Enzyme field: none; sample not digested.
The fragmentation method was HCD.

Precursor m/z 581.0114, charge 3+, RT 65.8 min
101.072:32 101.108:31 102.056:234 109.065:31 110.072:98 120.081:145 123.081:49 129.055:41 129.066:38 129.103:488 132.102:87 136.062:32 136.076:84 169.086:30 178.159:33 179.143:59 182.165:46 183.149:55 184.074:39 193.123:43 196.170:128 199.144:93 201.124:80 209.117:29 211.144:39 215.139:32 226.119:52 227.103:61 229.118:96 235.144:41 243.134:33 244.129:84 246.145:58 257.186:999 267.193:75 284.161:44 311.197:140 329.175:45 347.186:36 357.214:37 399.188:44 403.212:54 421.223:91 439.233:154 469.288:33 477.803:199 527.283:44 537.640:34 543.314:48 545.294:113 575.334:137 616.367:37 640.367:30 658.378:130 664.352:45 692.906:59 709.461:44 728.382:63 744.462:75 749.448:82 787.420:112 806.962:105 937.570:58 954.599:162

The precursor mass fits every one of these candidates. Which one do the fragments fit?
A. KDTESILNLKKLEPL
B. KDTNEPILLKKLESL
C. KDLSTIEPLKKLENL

Result: C, KDLSTIEPLKKLENL.

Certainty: high
Assignments: 101.108 a1 | 102.056 immonium E | 132.102 y1 | 226.119 b2-H2O | 227.103 b2-NH3 | 229.118 y2-NH3 | 244.129 b2 | 246.145 y2 | 357.214 b3 | 469.288 y8-NH3²⁺ | 477.803 y8²⁺ | 527.283 b5-H2O | 545.294 b5 | 575.334 precursor-NH3³⁺ | 616.367 y5 | 640.367 b6-H2O | 658.378 b6 | 692.906 y12²⁺ | 709.461 internal PLKKLE | 744.462 y6 | 749.448 y13²⁺ | 787.420 b7 | 806.962 y14²⁺ | 937.570 y8-NH3 | 954.599 y8